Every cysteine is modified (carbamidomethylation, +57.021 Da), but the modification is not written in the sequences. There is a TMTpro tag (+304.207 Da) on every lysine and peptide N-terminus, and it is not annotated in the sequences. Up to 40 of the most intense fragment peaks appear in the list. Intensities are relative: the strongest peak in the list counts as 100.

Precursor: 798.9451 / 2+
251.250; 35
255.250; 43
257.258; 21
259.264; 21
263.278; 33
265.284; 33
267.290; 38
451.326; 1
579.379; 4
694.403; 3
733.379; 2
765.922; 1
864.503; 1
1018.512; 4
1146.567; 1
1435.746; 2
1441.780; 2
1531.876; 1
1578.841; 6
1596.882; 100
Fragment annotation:
m/z 451.326: y1 +K
m/z 579.379: y3 +GA
m/z 694.403: y4 +D
m/z 864.503: y6 +GL
m/z 733.379: b4
m/z 1018.512: b7 +GLD
m/z 1146.567: b9 +GA
m/z 1596.882: precursor
Rank 1: GQENGLDGAK (confidence 0.90)
Modifications: only the fixed ones; Monoisotopic mass: 1595.8764 Da; Precursor mass error: -0.5 ppm; Matched intensity: 33%; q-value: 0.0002; Neutral mass: 1595.876 Da

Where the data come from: The sample originates from Cricetulus griseus. Sample details: run type: fraction series; strain: CHO-K1 GS; material: cells; extract: tryptic peptides, high pH reversed-phase fraction; fraction: fraction 2. Digestion was done with trypsin. Instrument of acquisition: timsTOF Pro.